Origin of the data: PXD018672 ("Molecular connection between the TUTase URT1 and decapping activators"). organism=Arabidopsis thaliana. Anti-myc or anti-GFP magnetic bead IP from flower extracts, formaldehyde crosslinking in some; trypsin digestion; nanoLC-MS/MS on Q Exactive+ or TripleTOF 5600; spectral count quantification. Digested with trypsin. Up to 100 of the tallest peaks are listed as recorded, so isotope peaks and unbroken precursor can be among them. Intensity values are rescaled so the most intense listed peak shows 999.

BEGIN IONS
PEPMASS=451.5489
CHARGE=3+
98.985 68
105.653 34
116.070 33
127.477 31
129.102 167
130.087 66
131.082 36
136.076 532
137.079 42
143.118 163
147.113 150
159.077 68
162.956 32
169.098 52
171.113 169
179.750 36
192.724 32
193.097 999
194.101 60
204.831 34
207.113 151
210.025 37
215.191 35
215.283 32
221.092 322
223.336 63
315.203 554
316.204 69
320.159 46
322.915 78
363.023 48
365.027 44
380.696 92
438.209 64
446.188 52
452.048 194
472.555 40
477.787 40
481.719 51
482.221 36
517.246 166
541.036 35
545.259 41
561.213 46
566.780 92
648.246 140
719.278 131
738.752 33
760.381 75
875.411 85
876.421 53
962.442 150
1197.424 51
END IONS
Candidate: GYVASN(deam)SKDDPAK (confident)
Modified residues: deamidation on N6 | Formula: C57H89N15O23 | Intensity explained: 73% | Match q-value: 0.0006 | Observed mass: 1351.625 Da | Order not shown by the fragments: G1-Y2, S7-K8, P11-A12
Ions assigned: 193.097: a2+ | 315.203: y3+ | 136.076: Y immonium | 221.092: b2+ | 171.113: internal-VA | 129.102: y1-H2O+ | 517.246: y10++ | 143.118: internal-VA-CO | 962.442: y9+ | 147.113: y1+ | 380.696: y7++ | 566.780: y11++ | 875.411: y8+ | 760.381: y7+ | 316.204: y3+ isotope | 159.077: internal-AS | 130.087: y1-NH3+ | 438.209: y8++ | 194.101: a2+ isotope | 876.421: y8+ isotope | 446.188: internal-N(deam)SKD | 169.098: internal-PA | 320.159: b3+ | 137.079: Y immonium isotope | 545.259: y5+ | 131.082: internal-AS-CO